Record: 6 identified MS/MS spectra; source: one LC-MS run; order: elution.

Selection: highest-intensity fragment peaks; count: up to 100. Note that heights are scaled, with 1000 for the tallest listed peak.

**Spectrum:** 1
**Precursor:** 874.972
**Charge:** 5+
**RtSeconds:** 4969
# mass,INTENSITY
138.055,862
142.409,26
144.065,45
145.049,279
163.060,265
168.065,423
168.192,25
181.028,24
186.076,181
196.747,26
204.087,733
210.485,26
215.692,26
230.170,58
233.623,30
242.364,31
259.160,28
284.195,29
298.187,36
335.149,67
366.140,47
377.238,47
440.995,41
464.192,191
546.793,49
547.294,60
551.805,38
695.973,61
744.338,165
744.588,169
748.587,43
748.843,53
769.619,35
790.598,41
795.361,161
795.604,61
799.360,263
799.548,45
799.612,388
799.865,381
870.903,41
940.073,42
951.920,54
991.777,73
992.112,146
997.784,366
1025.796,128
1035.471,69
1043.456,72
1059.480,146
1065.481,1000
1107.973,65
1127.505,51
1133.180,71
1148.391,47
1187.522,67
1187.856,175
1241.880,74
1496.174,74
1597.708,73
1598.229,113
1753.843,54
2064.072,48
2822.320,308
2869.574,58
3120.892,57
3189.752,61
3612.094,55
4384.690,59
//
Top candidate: (tmt)-FAN(HexNAc2Hex6)NTEGQC(cam)GTC(cam)TNDRK(tmt)DEC(cam)R as its M+1 isotope
ID confidence: highly likely, 90%
Share of listed intensity explained: 62% | Taxon: Homo sapiens | Measured neutral mass: 4369.824 Da (M+1 peak)
Peak identities: y2 (335.149), y3 (464.192), y6²⁺ (546.793), y12²⁺ (870.903), y15²⁺ (1043.456), y15³⁺ (695.973), y16²⁺ (1107.973), b1 (377.238), HexNAc fragment oxonium (138.055), HexNAc fragment oxonium (144.065), HexNAc-2H2O oxonium (168.065), HexNAc-H2O oxonium (186.076), HexNAc oxonium (204.087), HexHexNAc oxonium (366.140), Y0⁴⁺ (748.587), Y1⁴⁺ (799.360), Y0³⁺ (997.784), Y1³⁺ (1065.481), Y2³⁺ (1133.180), Y0²⁺ (1496.174), Y1²⁺ (1597.708), whole tag (230.170), y6²⁺ M+1 (547.294), Y0⁴⁺ M+1 (748.843), Y1⁴⁺ M+1 (799.612), Y1⁴⁺ M+2 (799.865)

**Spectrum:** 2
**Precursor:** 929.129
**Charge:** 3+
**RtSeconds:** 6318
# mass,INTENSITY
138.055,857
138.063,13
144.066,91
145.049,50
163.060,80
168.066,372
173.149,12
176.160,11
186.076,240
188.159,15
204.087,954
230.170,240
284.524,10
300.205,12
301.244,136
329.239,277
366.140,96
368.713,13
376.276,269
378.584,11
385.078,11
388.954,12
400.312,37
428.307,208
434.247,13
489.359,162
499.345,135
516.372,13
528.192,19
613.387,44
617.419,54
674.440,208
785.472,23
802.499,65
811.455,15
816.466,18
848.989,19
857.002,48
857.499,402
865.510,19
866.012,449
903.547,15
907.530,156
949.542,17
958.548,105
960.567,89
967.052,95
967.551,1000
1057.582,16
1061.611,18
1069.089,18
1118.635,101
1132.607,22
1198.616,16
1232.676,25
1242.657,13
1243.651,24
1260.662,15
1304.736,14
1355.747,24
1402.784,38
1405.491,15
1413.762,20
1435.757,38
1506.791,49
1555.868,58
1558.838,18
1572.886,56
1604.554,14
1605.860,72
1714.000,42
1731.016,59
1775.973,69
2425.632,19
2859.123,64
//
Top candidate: (tmt)-VVAN(HexNAc2Hex4)GTGTQGQLK(tmt)
ID confidence: highly likely, 90%
Share of listed intensity explained: 78% | Taxon: Homo sapiens | Measured neutral mass: 2784.365 Da
Peak identities: y1 (376.276), y2 (489.359), y3 (617.419), y4 (674.440), y5 (802.499), y6 (903.547), y7 (960.567), y8 (1061.611), y9 (1118.635), y10 (1232.676), y12 (1402.784), b1 (329.239), b2 (428.307), b3 (499.345), b4 (613.387), b9 (1057.582), b11 (1242.657), b12 (1355.747), y5-NH3 (785.472), b7-NH3 (811.455), a1 (301.244), a2 (400.312), HexNAc fragment oxonium (138.055), HexNAc fragment oxonium (144.066), HexNAc-2H2O oxonium (168.066), HexNAc-H2O oxonium (186.076), HexNAc oxonium (204.087), HexHexNAc oxonium (366.140), Hex2HexNAc oxonium (528.192), Y0²⁺ (866.012), Y1²⁺ (967.551), Y2²⁺ (1069.089), Y0 (1731.016), whole tag (230.170)

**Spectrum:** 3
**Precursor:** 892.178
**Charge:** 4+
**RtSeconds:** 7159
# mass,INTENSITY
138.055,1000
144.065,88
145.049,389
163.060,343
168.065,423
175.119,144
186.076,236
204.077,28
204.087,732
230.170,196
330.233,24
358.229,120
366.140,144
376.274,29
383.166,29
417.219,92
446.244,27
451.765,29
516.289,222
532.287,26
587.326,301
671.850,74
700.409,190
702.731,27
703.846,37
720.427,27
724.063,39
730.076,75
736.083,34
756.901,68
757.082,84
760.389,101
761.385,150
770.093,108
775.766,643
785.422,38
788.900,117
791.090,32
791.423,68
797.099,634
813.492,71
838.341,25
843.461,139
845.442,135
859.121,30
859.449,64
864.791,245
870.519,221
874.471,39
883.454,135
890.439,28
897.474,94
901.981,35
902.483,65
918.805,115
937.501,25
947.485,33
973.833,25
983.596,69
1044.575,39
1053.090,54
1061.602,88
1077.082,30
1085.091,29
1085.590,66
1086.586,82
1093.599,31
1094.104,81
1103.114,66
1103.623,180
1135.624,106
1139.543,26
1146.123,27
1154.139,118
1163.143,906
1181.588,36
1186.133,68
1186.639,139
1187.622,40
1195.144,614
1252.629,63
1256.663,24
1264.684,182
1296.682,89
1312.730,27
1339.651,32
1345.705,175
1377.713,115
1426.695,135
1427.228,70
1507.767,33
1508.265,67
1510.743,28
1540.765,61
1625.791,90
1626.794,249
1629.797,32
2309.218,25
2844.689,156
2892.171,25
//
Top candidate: (tmt)-NLRN(HexNAc2Hex6)M(ox)SNQLGLLAVNQR as its M+1 isotope
ID confidence: highly likely, 90%
Share of listed intensity explained: 46% | Taxon: Homo sapiens | Measured neutral mass: 3564.683 Da (M+1 peak)
Peak identities: y1 (175.119), y3 (417.219), y4 (516.289), y5 (587.326), y6 (700.409), y7 (813.492), y8 (870.519), y9 (983.596), y12 (1312.730), b5 (874.471), HexNAc fragment oxonium (138.055), HexNAc fragment oxonium (144.065), HexNAc-2H2O oxonium (168.065), HexNAc-H2O oxonium (186.076), HexNAc oxonium (204.087), HexHexNAc oxonium (366.140), Y1³⁺ (797.099), Y2³⁺ (864.791), Y3³⁺ (918.805), Y0²⁺ (1093.599), Y1²⁺ (1195.144), Y2²⁺ (1296.682), Y3²⁺ (1377.713), whole tag (230.170), Y0²⁺ M+1 (1094.104)

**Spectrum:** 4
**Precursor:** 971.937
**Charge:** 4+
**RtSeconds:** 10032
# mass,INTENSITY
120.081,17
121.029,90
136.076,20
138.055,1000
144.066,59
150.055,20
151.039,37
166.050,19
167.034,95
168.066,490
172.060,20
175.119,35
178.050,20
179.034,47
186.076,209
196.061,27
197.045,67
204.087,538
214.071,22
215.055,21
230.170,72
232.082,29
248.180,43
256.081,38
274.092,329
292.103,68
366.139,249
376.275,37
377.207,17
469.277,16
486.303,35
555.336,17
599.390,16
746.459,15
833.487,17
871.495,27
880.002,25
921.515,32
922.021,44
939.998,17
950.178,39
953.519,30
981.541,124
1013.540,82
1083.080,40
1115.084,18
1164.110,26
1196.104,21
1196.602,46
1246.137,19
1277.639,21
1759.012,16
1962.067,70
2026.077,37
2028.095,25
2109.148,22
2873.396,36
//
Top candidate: (tmt)-M(ox)IENGSLSFLPTLR, glycosylated (about 2061 Da of glycan, composition uncertain), taking the precursor as the M+1 isotope peak
ID confidence: highly likely, 90%
Measured neutral mass: 3883.719 Da
Peak identities: y1 (175.119), y4 (486.303), y5 (599.390), y6 (746.459), y7 (833.487), b1 (377.207), y4-NH3 (469.277), b3-CH4SO (555.336), HexNAc fragment oxonium (138.055), HexNAc fragment oxonium (144.066), HexNAc-2H2O oxonium (168.066), HexNAc-H2O oxonium (186.076), HexNAc oxonium (204.087), HexHexNAc oxonium (366.139), Y1²⁺ (1013.540), Y2²⁺ (1115.084), Y3²⁺ (1196.104), Y1 (2026.077), Imm-F (120.081), whole tag (230.170), Y3²⁺ M+1 (1196.602)

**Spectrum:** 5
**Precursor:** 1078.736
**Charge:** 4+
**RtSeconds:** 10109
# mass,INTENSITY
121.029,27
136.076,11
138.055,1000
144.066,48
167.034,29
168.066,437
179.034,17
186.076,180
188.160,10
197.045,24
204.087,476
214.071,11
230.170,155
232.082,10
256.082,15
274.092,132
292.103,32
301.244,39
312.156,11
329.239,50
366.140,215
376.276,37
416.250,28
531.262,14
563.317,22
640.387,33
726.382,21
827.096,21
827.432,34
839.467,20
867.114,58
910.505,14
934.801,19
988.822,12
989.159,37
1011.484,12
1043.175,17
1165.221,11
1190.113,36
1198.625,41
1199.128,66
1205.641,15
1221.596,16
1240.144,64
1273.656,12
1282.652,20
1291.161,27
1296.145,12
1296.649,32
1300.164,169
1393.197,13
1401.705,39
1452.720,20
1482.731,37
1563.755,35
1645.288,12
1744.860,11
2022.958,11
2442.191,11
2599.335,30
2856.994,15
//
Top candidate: (tmt)-WFYIASAFRNEEYN(HexNAc4Hex5NeuAc1)K(tmt) as its M+2 isotope
ID confidence: highly likely, 90%
Share of listed intensity explained: 83% | Measured neutral mass: 4310.915 Da (M+2 peak)
Peak identities: y1 (376.276), b1 (416.250), b2 (563.317), b3 (726.382), b4 (839.467), b5 (910.505), y12-NH3²⁺ (827.432), HexNAc fragment oxonium (138.055), HexNAc fragment oxonium (144.066), HexNAc-2H2O oxonium (168.066), HexNAc-H2O oxonium (186.076), HexNAc oxonium (204.087), NeuAc-H2O oxonium (274.092), NeuAc oxonium (292.103), HexHexNAc oxonium (366.140), Y1³⁺ (867.114), Y2³⁺ (934.801), Y3³⁺ (988.822), Y0²⁺ (1198.625), Y1²⁺ (1300.164), Y2²⁺ (1401.705), Y3²⁺ (1482.731), Y4²⁺ (1563.755), Y1 (2599.335), Imm-Y (136.076), whole tag (230.170), Y3³⁺ M+1 (989.159), Y0²⁺ M+1 (1199.128)

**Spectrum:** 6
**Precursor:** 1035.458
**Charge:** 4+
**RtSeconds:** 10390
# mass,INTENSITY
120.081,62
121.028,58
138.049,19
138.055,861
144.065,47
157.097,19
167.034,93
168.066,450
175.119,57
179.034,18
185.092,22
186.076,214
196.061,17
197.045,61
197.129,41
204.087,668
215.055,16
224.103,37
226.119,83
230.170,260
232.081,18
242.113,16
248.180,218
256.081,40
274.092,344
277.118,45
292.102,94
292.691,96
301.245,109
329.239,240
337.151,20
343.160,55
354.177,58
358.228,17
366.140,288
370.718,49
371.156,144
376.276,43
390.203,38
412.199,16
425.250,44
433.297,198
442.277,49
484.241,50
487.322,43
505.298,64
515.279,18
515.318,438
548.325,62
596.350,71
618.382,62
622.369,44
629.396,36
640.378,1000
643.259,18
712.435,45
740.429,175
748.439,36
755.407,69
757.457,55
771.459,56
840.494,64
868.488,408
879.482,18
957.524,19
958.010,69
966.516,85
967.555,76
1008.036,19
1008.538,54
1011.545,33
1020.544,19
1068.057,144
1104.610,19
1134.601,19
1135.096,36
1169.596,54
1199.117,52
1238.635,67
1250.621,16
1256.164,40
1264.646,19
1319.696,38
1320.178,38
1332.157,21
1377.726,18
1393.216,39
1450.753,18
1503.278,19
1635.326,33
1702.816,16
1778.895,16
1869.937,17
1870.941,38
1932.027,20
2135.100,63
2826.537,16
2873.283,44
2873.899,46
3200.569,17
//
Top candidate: (tmt)-GAFISN(HexNAc4Hex5NeuAc2)FSMTVDGK(tmt) as its M+2 isotope
ID confidence: highly likely, 90%
Share of listed intensity explained: 44% | Taxon: Homo sapiens | Measured neutral mass: 4137.803 Da (M+2 peak)
Peak identities: y1 (376.276), y2 (433.297), y3 (548.325), y5 (748.439), y6 (879.482), b2 (358.228), b3 (505.298), b4 (618.382), b7 (966.516), HexNAc fragment oxonium (138.055), HexNAc fragment oxonium (144.065), HexNAc-2H2O oxonium (168.066), HexNAc-H2O oxonium (186.076), HexNAc oxonium (204.087), NeuAc-H2O oxonium (274.092), NeuAc oxonium (292.102), HexHexNAc oxonium (366.140), Y1²⁺ (1068.057), Y2²⁺ (1169.596), Y3²⁺ (1250.621), Y0 (1932.027), Y1 (2135.100), Imm-F (120.081), whole tag (230.170)

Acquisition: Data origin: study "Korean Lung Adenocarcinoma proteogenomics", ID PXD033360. Taxon: Homo sapiens. Experimental condition: material: lung tissue; clinical group: never-smoker lung adenocarcinoma without EGFR or ALK alteration; extract: tryptic peptides, high-pH reversed-phase fraction, global proteome; fraction: 22. The proteins underwent trypsin digestion. Run on Q Exactive, fragmented with HCD.